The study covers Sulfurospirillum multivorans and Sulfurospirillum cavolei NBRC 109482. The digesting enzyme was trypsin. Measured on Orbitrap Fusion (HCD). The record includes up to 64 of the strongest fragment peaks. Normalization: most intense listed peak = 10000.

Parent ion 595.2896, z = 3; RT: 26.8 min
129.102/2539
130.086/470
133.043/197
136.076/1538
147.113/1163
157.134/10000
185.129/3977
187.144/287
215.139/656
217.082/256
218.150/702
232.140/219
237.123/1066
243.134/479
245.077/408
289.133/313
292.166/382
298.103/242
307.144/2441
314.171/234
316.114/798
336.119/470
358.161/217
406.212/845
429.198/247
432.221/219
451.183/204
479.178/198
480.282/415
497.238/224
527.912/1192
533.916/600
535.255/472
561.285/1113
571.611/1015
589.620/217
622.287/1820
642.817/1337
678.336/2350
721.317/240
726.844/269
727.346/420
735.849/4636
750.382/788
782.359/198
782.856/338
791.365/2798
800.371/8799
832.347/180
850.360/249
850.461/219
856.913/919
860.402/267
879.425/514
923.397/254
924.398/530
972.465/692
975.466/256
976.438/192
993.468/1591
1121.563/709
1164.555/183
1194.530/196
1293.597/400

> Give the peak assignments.
147.11 y1; 307.14 y2; 406.21 y3; 535.26 y4; 622.29 y5; 750.38 y6; 879.43 y7; 993.47 y8; 497.24 y8^2; 1121.56 y9; 561.29 y9^2; 642.82 y10^2; 678.34 y11^2; 735.85 y12^2; 800.37 y13^2; 533.92 y13^3; 856.91 y14^2; 571.61 y14^3; 185.13 b2; 314.17 b3; 429.20 b4; 129.10 y1-H2O; 130.09 y1-NH3; 289.13 y2-H2O; 975.47 y8-H2O; 976.44 y8-NH3; 726.84 y12-H2O^2; 791.37 y13-H2O^2; 157.13 a2; 589.62 precursor-NH3^3; 215.14 LE-CO internal; 217.08 SE internal; 243.13 LE internal; 245.08 ED internal; 292.17 YK internal; 298.10 EDA-H2O internal; 316.11 EDA internal; 358.16 LED internal; 479.18 EDAY internal; 133.04 C(cam) immonium; 136.08 Y immonium; 727.35 y12-H2O^2 M+1

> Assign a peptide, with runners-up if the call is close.
ALEDAYKNEKSEVC(+57.02)K
Posterior probability: 99%